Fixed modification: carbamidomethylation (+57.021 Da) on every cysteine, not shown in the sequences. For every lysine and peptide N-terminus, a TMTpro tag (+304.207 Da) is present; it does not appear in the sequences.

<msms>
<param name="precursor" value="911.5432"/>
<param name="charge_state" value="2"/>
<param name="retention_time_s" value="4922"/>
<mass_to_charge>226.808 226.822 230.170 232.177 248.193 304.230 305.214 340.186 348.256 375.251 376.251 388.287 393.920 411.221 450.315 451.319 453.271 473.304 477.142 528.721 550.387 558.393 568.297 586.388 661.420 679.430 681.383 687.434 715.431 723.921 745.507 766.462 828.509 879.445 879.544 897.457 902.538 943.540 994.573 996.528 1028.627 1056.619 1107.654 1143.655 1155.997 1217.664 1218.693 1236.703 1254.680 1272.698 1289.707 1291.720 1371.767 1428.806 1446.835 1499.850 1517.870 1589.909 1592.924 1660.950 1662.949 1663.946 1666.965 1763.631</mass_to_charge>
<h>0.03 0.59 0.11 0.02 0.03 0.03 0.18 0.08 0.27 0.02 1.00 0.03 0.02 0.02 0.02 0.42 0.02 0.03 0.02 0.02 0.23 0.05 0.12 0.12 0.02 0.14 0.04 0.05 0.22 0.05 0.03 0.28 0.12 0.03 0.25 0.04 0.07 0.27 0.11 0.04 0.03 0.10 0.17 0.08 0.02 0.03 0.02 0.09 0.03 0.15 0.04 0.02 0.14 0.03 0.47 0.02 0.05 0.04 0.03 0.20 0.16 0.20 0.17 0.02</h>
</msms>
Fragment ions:
m/z 305.214: intact tag
m/z 340.186: internal PLE
m/z 348.256: a1
m/z 376.251: b1
m/z 451.319: y1
m/z 453.271: internal PLEL
m/z 473.304: b2
m/z 550.387: y2
m/z 558.393: a3
m/z 568.297: internal PLELD
m/z 586.388: b3
m/z 661.420: y3-H2O
m/z 679.430: y3
m/z 681.383: internal PLELDL
m/z 687.434: a4
m/z 715.431: b4
m/z 723.921: y10 2+
m/z 766.462: y4
m/z 828.509: b5
m/z 879.544: y5
m/z 902.538: precursor-H2O 2+
m/z 943.540: b6
m/z 994.573: y6
m/z 1028.627: a7
m/z 1056.619: b7
m/z 1107.654: y7
m/z 1143.655: b8
m/z 1218.693: y8-H2O
m/z 1236.703: y8
m/z 1254.680: b9-H2O
m/z 1272.698: b9
m/z 1371.767: b10
m/z 1446.835: y10
Peptide matches:
1. APLELDLSEVK (secure, 99%)
Modified residues: only the fixed ones | Monoisotopic mass: 1821.0745 Da | Precursor error: -1.4 ppm | Explained intensity: 71% | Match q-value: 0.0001 | Source protein: Uncharacterized protein (Bd0406, Q6MQQ4) | Residues: 34-44 | Measured neutral mass: 1821.072 Da | Stretches of unproven order: none

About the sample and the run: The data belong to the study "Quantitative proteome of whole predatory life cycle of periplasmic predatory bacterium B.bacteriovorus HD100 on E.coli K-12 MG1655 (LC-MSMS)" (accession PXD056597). The material is from Bdellovibrio bacteriovorus HD100. Sample details: strain: HD100 and K-12 MG1655; material: cell pellet; genotype: wild type; medium: Ca/HEPES buffer. Enzyme used for proteolysis: trypsin. The data come from Orbitrap Fusion Lumos.